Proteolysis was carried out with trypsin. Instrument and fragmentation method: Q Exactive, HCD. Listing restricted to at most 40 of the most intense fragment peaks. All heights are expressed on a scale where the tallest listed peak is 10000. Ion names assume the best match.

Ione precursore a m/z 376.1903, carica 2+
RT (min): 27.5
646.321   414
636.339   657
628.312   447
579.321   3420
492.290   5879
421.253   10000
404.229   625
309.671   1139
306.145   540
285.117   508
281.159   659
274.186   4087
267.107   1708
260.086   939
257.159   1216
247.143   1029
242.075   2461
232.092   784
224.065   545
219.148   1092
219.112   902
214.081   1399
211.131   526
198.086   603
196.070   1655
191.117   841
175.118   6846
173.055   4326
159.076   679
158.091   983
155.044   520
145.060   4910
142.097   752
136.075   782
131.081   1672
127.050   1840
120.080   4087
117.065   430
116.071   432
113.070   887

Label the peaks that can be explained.
120.080 F immonium, 131.081 internal-SA-CO, 145.060 a2, 155.044 b2-H2O, 158.091 y1-NH3, 159.076 internal-SA, 173.055 b2, 175.118 y1, 191.117 internal-AF-CO, 219.112 internal-AF, 219.148 internal-FV-CO, 232.092 a3, 242.075 b3-H2O, 247.143 internal-FV, 257.159 y2-NH3, 260.086 b3, 274.186 y2, 281.159 y5-H2O++, 306.145 internal-SAF, 309.671 y6-H2O++, 404.229 y3-NH3, 421.253 y3, 492.290 y4, 579.321 y5, 636.339 y6

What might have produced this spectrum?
{"DGSAFVR": "confident"}

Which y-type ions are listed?
y1, y2, y3, y4, y5 and y6.